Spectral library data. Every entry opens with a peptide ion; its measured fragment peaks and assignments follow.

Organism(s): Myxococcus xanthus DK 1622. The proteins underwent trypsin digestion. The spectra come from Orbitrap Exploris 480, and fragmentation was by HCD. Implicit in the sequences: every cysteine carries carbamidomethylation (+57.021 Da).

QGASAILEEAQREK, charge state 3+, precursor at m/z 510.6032
```
255.1456  26
272.1682  10
276.1315  12
287.1465  9
299.1383  35
304.1618  100
309.1194  13
326.1799  8
327.1309  12 (b4-NH3)
380.1551  9
397.1868  9 (b5-H2O)
403.2312  8
438.5785  9
445.2248  8 (y7^2+)
448.7609  11
469.2889  8
484.2740  11
487.2617  8
494.2727  18
500.7811  9
501.2845  21
501.7684  46 (y8^2+)
502.2585  38
504.5994  48 (parent-H2O^3+)
519.2966  13
519.7962  35
550.2662  15
558.3053  30 (y9^2+)
563.2957  15
566.2942  17
574.8174  16
575.3140  21
583.8243  17
593.8281  10 (y10^2+)
615.3086  14
622.8301  13
623.3410  10 (b7-H2O)
631.3499  15 (y5)
637.3419  17 (y11^2+)
639.8435  9
645.3364  11
657.3619  75
659.3861  9
661.3000  8
678.3207  18
679.3068  41
692.3358  24 (b13^2+)
693.3389  38
715.3743  10
715.8842  10
716.4087  82
729.3486  14
751.4037  10
758.4507  8
759.4589  11
760.3946  22 (y6)
774.3940  21
778.3771  25
822.4488  23
849.4275  22
856.3994  14
889.4381  21 (y7)
1002.5229  10 (y8)
1038.5938  10
```
Confidence: high, 99%

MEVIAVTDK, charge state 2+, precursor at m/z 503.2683
```
254.1512  4
258.1458  3 (y5-H2O^2+)
261.0904  100 (b2)
262.1409  9 (y2)
270.1804  7
272.1701  4
276.1575  3
281.0512  20
284.1970  12 (internal-VIA)
298.1760  11
299.0619  23
303.1765  6
324.1923  3
331.2099  4
341.0186  3
344.9767  7
355.2025  6
359.0309  5
360.1592  25 (b3)
362.1350  5
363.1879  35 (y3)
373.2086  32
383.2663  3 (internal-VIAV)
401.1500  3
405.7257  6
413.2345  5
415.0372  19
431.2372  34
447.2242  5
462.2560  18 (y4)
469.2239  4
475.2180  6
484.2393  3
486.7302  3
494.7809  7
500.2741  3
501.3148  3
517.2889  9
530.3051  29
533.2936  51 (y5)
588.3259  8
589.2823  27
612.3490  5
628.3693  3 (y6-H2O)
630.3574  3
643.3890  9
646.3767  56 (y6)
659.3629  3
660.3370  3
709.3993  29
718.3433  3
736.3510  46
745.4479  81 (y7)
747.4120  3
790.4121  3
806.4539  4
810.4464  19
835.4195  33
856.4759  5 (y8-H2O)
874.4885  41 (y8)
877.4814  6
891.4681  3
902.4421  4
909.4634  8
```
Confidence: high, 99%

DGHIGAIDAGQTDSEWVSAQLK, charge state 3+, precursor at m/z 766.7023
```
254.1500  7
257.1251  6 (internal-AGQ)
260.1970  21 (y2)
286.1044  8 (internal-TDS-H2O)
287.1362  10 (internal-GQT)
304.1156  6 (internal-TDS)
310.1152  37 (b3)
357.2503  11
370.2469  7 (y3-H2O)
371.2298  6 (y3-NH3)
388.2565  16 (y3)
390.1888  10 (b8^2+)
407.7267  10 (y7-NH3^2+)
415.1493  6
423.1993  22 (b4)
425.7068  13 (b9^2+)
454.2184  12 (b10^2+)
459.2930  28 (y4)
462.7304  9
480.2237  9 (b5)
518.2574  8
546.3271  100 (y5)
551.2576  36 (b6)
559.7673  7 (b12-H2O^2+)
560.2640  7 (b12-NH3^2+)
568.7712  15 (b12^2+)
574.8275  8
617.2775  9 (b13-H2O^2+)
645.3940  76 (y6)
652.2908  6
660.7971  9 (b14-H2O^2+)
664.3427  37 (b7)
669.8018  6 (b14^2+)
687.3382  6 (y12-H2O^2+)
716.3280  6
716.8116  6
725.3196  10 (b15-H2O^2+)
737.3204  6
749.3596  7
755.0292  7
779.3696  54 (b8)
827.3651  7 (b16^2+)
831.4744  82 (y7)
850.4064  41 (b9)
907.4274  30 (b10)
914.4573  7
921.4802  20
924.4565  6
960.5172  24 (y8)
992.0138  15
992.5191  21
1035.4874  31 (b11)
1047.5468  39 (y9)
1049.5676  9
1136.5320  7 (b12)
1148.6410  25
1162.5763  42 (y10)
1245.6123  6 (y11-H2O)
1246.6118  6 (y11-H2O 13C)
1251.5649  10 (b13)
1263.6229  34 (y11)
1449.6376  10 (b15-H2O)
1450.6218  8 (b15-NH3)
1467.6393  27 (b15)
```
Confidence: high, 99%